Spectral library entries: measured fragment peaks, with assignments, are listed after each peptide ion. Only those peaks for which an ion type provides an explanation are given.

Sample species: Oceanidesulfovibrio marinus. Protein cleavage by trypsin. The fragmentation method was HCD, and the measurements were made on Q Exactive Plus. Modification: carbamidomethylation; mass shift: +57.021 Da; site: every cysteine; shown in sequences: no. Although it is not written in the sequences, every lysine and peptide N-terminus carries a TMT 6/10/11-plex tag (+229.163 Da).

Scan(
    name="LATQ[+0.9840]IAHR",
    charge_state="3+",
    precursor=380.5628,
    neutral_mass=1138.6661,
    peak_list=[
    (110.072,284,"H immonium"),
    (156.592,127,"y2^2"),
    (158.092,68,"y1-NH3"),
    (175.119,614,"y1"),
    (192.111,123,"y3^2"),
    (209.103,103,"int AH"),
    (230.170,233,"tag ion"),
    (248.654,74,"y4^2"),
    (295.151,50,"y2-NH3"),
    (312.177,311,"y2"),
    (315.259,75,"a1"),
    (343.254,324,"b1"),
    (366.186,91,"y3-NH3"),
    (383.214,999,"y3"),
    (386.296,38,"a2"),
    (414.291,394,"b2"),
    (496.298,324,"y4"),
    (497.332,220,"b3-H2O"),
    (515.338,329,"b3"),
    (616.387,121,"a4"),
    (625.340,87,"y5"),
    (626.374,81,"b4-H2O"),
    (644.381,584,"b4")
]
)
How sure: firm